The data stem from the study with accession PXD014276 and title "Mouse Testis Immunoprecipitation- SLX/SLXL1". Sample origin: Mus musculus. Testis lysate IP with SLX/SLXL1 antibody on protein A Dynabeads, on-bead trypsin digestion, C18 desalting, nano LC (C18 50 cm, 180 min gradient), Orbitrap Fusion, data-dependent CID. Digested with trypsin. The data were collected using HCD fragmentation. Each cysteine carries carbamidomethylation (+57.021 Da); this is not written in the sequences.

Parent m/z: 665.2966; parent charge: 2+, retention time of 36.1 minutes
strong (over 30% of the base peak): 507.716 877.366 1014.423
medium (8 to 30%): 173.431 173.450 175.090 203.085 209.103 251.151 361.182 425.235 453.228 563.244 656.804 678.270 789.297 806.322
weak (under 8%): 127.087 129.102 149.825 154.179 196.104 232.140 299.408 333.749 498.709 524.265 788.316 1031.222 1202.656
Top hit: AMLHAQDSDEGR
Confidence: 0.99
Theoretical neutral mass: 1328.5779 Da | Precursor error: +0.6 ppm | Explained intensity: 79% | Bonds covered: 8 of 11 | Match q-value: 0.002 | From protein: X-linked retinitis pigmentosa GTPase regulator-interacting protein 1 (Rpgrip1, Q9EPQ2) | Cleavage: one end was not made by the enzyme | Residues the ladder does not order: A1-M2, S8-D9, G11-R12
Interpreted peaks:
ion	m/z
a2	175.090
b2	203.085
int HA	209.103
y2	232.140
int LH	251.151
y3	361.182
a4	425.235
b4	453.228
y9-H2O 2+	498.709
y9 2+	507.716
b5	524.265
y5	563.244
y6	678.270
y7-H2O	788.316
y7-NH3	789.297
y7	806.322
y8	877.366
y9	1014.423